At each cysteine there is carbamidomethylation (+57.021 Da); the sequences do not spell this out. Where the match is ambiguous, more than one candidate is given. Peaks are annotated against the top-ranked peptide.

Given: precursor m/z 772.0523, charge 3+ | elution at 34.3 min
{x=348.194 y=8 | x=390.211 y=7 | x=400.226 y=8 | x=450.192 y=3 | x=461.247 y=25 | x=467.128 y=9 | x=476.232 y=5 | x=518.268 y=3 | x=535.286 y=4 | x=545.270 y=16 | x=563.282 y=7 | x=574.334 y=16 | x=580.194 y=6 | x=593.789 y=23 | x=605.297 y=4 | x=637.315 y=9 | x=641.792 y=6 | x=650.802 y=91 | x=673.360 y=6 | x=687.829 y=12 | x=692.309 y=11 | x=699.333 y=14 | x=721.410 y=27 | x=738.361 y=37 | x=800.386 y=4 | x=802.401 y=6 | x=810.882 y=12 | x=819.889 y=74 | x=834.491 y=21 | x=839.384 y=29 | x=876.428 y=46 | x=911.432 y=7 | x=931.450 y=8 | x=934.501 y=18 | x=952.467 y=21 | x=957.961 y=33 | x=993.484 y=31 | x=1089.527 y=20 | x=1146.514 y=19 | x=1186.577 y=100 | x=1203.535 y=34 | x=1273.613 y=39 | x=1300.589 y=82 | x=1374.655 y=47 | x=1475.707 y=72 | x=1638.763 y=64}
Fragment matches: y4 = 476.232 | y6 +SE = 692.309 | y7 +F = 839.384 | y8 +L = 952.467 | y9 +H = 1089.527 | y9 2+ = 545.270 | y10 +P = 1186.577 | y10 2+ = 593.789 | y11 +S = 1273.613 | y11 2+ = 637.315 | y12 +T = 1374.655 | y12 2+ = 687.829 | y13 +T = 1475.707 | y13 2+ = 738.361 | y14 +Y = 1638.763 | y14 2+ = 819.889 | y15 2+ +L = 876.428 | y16 2+ +Y = 957.961 | y17 2+ +A = 993.484 | b4 = 400.226 | b5 +Y = 563.282 | y14-H2O 2+ = 810.882 | b16-NH3 2+ = 911.432 | a5 = 535.286 | int(AYL) = 348.194
Possible sequences: {"LSQAYLYTTSPHLFSEEAEK": 0.90}
Mods: none; Chemical formula: C105H156N24O35; Theoretical neutral mass: 2313.1165 Da; Matched intensity: 64%; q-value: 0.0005; Order not fixed by the main ion series: L1-Q3, S15-E16, E17-K20

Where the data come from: Sample origin: Arabidopsis thaliana. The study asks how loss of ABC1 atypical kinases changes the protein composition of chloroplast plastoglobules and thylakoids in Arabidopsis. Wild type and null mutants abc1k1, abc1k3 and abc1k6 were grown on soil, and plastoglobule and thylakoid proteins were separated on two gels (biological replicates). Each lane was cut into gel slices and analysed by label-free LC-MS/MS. Conditions of this sample: strain: Col-0; time: 2.5 weeks growth; medium: soil, 16 hour photoperiod. Protein cleavage by trypsin. Data acquired on Q Exactive.